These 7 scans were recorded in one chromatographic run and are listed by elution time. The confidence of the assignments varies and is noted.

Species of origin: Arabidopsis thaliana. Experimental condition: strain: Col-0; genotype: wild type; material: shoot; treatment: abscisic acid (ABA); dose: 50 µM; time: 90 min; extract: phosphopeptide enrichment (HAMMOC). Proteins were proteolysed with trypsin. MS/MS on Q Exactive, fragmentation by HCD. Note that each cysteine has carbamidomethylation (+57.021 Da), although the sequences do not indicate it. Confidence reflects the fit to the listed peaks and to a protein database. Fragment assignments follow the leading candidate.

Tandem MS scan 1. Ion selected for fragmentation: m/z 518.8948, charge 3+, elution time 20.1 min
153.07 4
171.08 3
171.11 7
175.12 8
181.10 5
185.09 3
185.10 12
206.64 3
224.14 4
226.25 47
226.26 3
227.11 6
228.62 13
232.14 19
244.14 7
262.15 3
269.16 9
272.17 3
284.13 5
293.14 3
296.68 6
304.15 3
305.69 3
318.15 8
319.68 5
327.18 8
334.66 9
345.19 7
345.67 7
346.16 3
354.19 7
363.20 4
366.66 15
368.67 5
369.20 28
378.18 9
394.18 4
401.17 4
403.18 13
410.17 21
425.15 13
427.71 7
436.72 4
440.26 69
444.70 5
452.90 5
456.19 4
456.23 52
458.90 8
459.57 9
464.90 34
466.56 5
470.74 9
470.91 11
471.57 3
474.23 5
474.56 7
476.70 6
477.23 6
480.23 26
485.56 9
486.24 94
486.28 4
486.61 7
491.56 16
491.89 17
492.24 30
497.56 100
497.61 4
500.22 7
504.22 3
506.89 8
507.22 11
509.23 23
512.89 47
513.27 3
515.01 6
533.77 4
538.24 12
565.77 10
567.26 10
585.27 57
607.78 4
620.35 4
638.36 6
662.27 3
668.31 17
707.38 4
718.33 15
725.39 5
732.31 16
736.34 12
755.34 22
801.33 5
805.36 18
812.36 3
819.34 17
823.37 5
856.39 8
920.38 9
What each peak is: 175.12 is y1+, 185.10 is y3++, 227.11 is b2-NH3+, 228.62 is y4++, 232.14 is y2+, 244.14 is b2+, 269.16 is b5-H3PO4++, 284.13 is y5-H2O++, 293.14 is y5++, 318.15 is b5++, 319.68 is b6-H3PO4++, 327.18 is b3-H3PO4+, 334.66 is y6-CH4SO++, 363.20 is b7-H3PO4++, 366.66 is y6++, 368.67 is b6++, 369.20 is y3+, 378.18 is y7-CH4SO++, 401.17 is y7-H2O++, 403.18 is b7-H2O++, 410.17 is y7++, 425.15 is b3+, 436.72 is b8-H3PO4++, 440.26 is b4-H3PO4+, 456.23 is y4+, 476.70 is b8-H2O++, 477.23 is y9-CH4SO++, 486.24 is precursor-H3PO4+++, 497.56 is precursor-CH4SO+++, 500.22 is y9-H2O++, 509.23 is y9++, 512.89 is precursor-H2O+++, 533.77 is y10-CH4SO++, 538.24 is b4+, 565.77 is y10++, 567.26 is y5-H2O+, 585.27 is y5+, 638.36 is b6-H3PO4+, 662.27 is b11++, 668.31 is y6-CH4SO+, 718.33 is b6-H2O+, 725.39 is b7-H3PO4+, 732.31 is y6+, 736.34 is b6+, 755.34 is y7-CH4SO+, 801.33 is y7-H2O+, 805.36 is b7-H2O+, 819.34 is y7+, 823.37 is b7+, 856.39 is y8-CH4SO+, 920.38 is y8+
ID: SRT[+79.9663]LPTSM[+15.9949]ESHGR [98%]

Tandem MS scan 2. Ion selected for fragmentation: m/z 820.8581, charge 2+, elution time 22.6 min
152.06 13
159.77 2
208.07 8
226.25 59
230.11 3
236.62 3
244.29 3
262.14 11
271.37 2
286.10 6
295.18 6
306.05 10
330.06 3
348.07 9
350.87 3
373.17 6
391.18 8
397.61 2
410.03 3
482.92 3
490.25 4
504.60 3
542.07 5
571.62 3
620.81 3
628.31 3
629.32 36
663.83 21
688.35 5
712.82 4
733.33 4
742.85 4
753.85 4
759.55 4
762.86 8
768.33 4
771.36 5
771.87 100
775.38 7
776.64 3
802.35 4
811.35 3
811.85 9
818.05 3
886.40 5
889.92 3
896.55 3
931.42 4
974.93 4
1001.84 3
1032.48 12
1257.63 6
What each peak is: 262.14 is y2+, 286.10 is b3-H3PO4+, 373.17 is y3-H2O+, 391.18 is y3+, 490.25 is y4+, 629.32 is y11++, 663.83 is y12-H3PO4++, 688.35 is y6+, 712.82 is y12++, 768.33 is y13-H2O++, 771.87 is precursor-H3PO4++, 775.38 is y7+, 811.85 is precursor-H2O++, 1032.48 is y9+, 1257.63 is y11+
ID: SES[+79.9663]PKEQSPTVEDK [99%]

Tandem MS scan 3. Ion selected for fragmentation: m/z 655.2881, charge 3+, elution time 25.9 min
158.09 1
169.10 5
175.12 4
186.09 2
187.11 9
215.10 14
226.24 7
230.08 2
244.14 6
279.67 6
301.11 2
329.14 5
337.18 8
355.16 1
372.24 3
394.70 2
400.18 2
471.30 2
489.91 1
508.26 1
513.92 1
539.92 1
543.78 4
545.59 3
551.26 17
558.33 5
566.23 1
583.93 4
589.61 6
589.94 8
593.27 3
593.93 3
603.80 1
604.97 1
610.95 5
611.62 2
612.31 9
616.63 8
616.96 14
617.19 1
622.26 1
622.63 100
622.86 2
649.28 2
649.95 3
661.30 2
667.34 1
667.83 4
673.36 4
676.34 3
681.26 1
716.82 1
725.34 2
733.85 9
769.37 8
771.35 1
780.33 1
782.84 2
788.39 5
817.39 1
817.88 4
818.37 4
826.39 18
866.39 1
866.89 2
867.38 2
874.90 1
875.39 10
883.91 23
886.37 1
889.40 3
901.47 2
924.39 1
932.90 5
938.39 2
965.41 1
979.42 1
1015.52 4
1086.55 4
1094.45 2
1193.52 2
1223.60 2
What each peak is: 158.09 is y1-NH3+, 175.12 is y1+, 186.09 is int(NA), 187.11 is a2+, 215.10 is b2+, 230.08 is int(DN), 244.14 is y2-H3PO4+, 279.67 is y5-H3PO4++, 301.11 is int(DNA), 329.14 is b3+, 337.18 is y6-H3PO4++, 372.24 is y3-H3PO4+, 394.70 is y7-H3PO4++, 400.18 is b4+, 471.30 is y4-H3PO4+, 508.26 is y9-H3PO4++, 543.78 is y10-H3PO4++, 551.26 is y4-H2O+, 558.33 is y5-H3PO4+, 583.93 is y15+++, 612.31 is y11-H3PO4++, 622.26 is y16+++, 622.63 is precursor-H3PO4+++, 649.28 is precursor-H2O+++, 661.30 is y11++, 673.36 is y6-H3PO4+, 676.34 is y12-H3PO4++, 716.82 is y12-NH3++, 725.34 is y12++, 733.85 is y13-H3PO4++, 769.37 is y14-H3PO4++, 771.35 is y6+, 780.33 is b7+, 782.84 is y13++, 788.39 is y7-H3PO4+, 818.37 is y14++, 826.39 is y15-H3PO4++, 866.39 is y15-H2O++, 866.89 is y15-H2O++ 13C, 867.38 is y15-H2O++ 13C2, 875.39 is y15++, 883.91 is y16-H3PO4++, 886.37 is y7+, 901.47 is y8-H3PO4+, 924.39 is y16-NH3++, 932.90 is y16++, 965.41 is b9+, 1015.52 is y9-H3PO4+, 1086.55 is y10-H3PO4+, 1193.52 is b11+, 1223.60 is y11-H3PO4+
ID: VDNADQHANLDDSVKS[+79.9663]R [98%]

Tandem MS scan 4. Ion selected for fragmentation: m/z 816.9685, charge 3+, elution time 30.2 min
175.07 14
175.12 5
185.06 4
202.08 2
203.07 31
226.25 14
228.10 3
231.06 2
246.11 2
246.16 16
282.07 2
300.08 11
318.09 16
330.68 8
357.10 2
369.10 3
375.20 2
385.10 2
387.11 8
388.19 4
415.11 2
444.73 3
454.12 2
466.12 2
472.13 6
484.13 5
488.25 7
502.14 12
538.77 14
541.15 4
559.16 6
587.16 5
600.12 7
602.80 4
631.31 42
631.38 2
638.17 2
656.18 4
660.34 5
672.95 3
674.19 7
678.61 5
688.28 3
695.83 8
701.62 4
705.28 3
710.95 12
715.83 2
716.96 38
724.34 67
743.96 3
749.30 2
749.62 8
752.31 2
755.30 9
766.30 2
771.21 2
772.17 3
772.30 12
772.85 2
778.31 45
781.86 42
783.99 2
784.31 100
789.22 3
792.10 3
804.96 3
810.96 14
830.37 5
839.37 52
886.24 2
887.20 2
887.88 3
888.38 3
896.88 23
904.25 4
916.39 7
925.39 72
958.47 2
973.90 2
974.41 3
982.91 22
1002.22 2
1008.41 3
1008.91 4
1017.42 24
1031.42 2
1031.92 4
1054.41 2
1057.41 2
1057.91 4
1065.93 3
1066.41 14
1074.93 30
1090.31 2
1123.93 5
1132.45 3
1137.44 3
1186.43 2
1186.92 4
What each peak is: 175.07 is a2+, 175.12 is y1+, 185.06 is b2-H2O+, 203.07 is b2+, 231.06 is int(DD), 246.16 is y2+, 300.08 is b3-H2O+, 318.09 is b3+, 330.68 is y5++, 375.20 is y3+, 387.11 is b4-H3PO4+, 388.19 is y6++, 444.73 is y7++, 488.25 is y8++, 502.14 is b5-H3PO4+, 538.77 is y9++, 559.16 is b6-H3PO4+, 600.12 is b5+, 602.80 is y10++, 631.31 is y11++, 660.34 is y5+, 674.19 is b7-H3PO4+, 695.83 is y12++, 715.83 is y13-NH3++, 724.34 is y13++, 772.17 is b7+, 772.85 is y14-H2O++, 781.86 is y14++, 784.31 is precursor-H3PO4+++, 789.22 is b8-H3PO4+, 810.96 is precursor-H2O+++, 830.37 is y15-H2O++, 839.37 is y15++, 887.20 is b8+, 887.88 is y16-H2O++, 888.38 is y16-NH3++, 896.88 is y16++, 904.25 is b9-H3PO4+, 916.39 is y17-H2O++, 925.39 is y17++, 973.90 is y18-H2O++, 974.41 is y18-H2O++ 13C, 982.91 is y18++, 1002.22 is b9+, 1017.42 is y19-H3PO4++, 1057.41 is y19-H2O++, 1057.91 is y19-H2O++ 13C, 1066.41 is y19++, 1074.93 is y20-H3PO4++, 1090.31 is b11-H3PO4+, 1132.45 is y21-H3PO4++
ID: SDDS[+79.9663]DGDDDGEGQTSLDREEAR [99%]

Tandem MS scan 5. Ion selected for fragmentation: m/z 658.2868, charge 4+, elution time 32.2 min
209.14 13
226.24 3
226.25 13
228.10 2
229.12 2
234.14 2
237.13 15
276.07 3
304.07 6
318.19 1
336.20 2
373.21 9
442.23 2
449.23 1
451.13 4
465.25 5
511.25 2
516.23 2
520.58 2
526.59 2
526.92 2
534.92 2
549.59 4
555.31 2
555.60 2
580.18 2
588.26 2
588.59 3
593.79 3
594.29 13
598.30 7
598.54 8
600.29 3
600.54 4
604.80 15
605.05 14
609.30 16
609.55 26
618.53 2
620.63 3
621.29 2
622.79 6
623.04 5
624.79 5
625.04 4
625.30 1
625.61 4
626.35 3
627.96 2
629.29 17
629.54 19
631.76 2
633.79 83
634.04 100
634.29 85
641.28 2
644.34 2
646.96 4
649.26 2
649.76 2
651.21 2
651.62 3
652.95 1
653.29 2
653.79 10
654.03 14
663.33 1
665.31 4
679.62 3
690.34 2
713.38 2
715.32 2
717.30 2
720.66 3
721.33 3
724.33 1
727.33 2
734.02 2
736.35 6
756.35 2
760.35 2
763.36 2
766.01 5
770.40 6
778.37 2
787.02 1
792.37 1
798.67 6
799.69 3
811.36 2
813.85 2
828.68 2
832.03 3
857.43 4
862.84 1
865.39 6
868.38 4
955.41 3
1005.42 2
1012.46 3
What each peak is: 209.14 is a2+, 237.13 is b2+, 318.19 is b3-H2O+, 336.20 is b3+, 373.21 is y3+, 442.23 is y4-H3PO4+, 465.25 is b4+, 511.25 is b9++, 516.23 is b13+++, 555.31 is y5-H3PO4+, 588.26 is b15+++, 588.59 is b15+++ 13C, 594.29 is b5+, 626.35 is y6-H3PO4+, 633.79 is precursor-H3PO4++++, 634.04 is precursor-H3PO4++++ 13C, 634.29 is precursor-H3PO4++++ 13C2, 653.29 is y5+, 653.79 is precursor-H2O++++, 654.03 is precursor-NH3++++, 679.62 is y18+++, 690.34 is b12++, 713.38 is y7-H3PO4+, 724.33 is y6+, 770.40 is y8-H3PO4+, 778.37 is b7+, 798.67 is y21+++, 811.36 is y7+, 813.85 is y15-H3PO4++, 828.68 is b22+++, 857.43 is y9-H3PO4+, 862.84 is y15++, 868.38 is y8+, 955.41 is y9+
ID: HVVEEPSKDEKTS[+79.9663]ESGSALS[+79.9663]PEK [90%]; HVVEEPSKDEKT[+79.9663]SESGSALS[+79.9663]PEK [10%]
The fragments leave the site open.

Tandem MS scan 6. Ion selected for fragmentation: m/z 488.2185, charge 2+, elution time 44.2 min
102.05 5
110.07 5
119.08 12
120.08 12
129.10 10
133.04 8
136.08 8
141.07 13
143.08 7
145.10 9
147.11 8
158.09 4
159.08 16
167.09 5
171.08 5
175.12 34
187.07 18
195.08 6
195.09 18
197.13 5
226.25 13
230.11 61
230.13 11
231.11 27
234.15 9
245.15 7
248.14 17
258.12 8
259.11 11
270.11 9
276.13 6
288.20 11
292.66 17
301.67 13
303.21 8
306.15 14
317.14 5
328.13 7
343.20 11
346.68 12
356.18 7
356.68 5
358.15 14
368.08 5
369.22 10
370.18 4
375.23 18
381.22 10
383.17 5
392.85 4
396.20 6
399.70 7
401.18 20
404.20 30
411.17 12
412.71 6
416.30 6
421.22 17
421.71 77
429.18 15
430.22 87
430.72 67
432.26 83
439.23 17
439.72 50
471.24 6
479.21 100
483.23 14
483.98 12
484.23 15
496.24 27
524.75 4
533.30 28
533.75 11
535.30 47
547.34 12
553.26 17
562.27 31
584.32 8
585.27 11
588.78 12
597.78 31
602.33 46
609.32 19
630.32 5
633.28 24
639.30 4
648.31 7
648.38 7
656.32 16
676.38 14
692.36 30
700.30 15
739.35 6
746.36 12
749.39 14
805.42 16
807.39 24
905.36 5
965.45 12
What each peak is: 120.08 is F immonium, 158.09 is y1-NH3+, 175.12 is y1+, 248.14 is a2+, 258.12 is b2-H2O+, 259.11 is b2-NH3+, 276.13 is b2+, 288.20 is y2+, 301.67 is y6-H3PO4++, 375.23 is y3+, 432.26 is y4+, 439.23 is precursor-H3PO4++, 479.21 is precursor-H2O++, 533.30 is y5+, 602.33 is y6-H3PO4+, 700.30 is y6+, 749.39 is y7-H3PO4+
ID: QFS[+79.9663]TGSLR [65%]; QFS[+79.9663]TGSIR [35%]
Mass alone cannot separate the I and L versions.
Probable co-eluting peptide: GHYLNATAGTCEEMIKR, charge 4, m/z 488.48; its peaks: 195.09 is b2+, 303.21 is y2+, 358.15 is b3+, 416.30 is y3+, 471.24 is b4+, 547.34 is y4+, 585.27 is b5+, 656.32 is b6+, 676.38 is y5+, 805.42 is y6+, 965.45 is y7+

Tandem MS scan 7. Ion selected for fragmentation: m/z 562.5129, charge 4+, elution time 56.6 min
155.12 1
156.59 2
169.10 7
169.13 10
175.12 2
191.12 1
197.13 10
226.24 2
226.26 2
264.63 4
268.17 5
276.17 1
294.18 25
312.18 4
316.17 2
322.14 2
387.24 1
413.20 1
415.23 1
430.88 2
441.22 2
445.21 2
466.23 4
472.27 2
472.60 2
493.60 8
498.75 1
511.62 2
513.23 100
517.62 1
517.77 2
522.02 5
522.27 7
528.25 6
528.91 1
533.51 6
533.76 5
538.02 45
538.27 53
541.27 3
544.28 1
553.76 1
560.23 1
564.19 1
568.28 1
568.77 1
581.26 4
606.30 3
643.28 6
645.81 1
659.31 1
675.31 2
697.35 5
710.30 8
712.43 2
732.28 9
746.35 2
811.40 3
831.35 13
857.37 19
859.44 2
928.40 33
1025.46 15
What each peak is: 156.59 is y2++, 175.12 is y1+, 264.63 is y4++, 312.18 is y2+, 322.14 is y5++, 413.20 is y7-H3PO4++, 441.22 is y3+, 498.75 is b8++, 528.25 is y4+, 538.02 is precursor-H3PO4++++, 538.27 is precursor-H3PO4++++ 13C, 606.30 is b10++, 643.28 is y5+, 645.81 is y11-H3PO4++, 675.31 is b5+, 697.35 is b12-H3PO4++, 746.35 is b6+, 811.40 is b14-H3PO4++, 859.44 is b7+
ID: RM[+15.9949]ELEALHQSLS[+79.9663]IDSEHR [98%]
Probable co-eluting peptide: VPAFEDGDFK, charge 2, m/z 562.77; its peaks: 197.13 is b2+, 268.17 is b3+, 294.18 is y2+, 415.23 is b4+, 466.23 is y4+, 544.28 is b5+, 581.26 is y5+, 710.30 is y6+, 831.35 is b8+, 857.37 is y7+, 928.40 is y8+, 1025.46 is y9+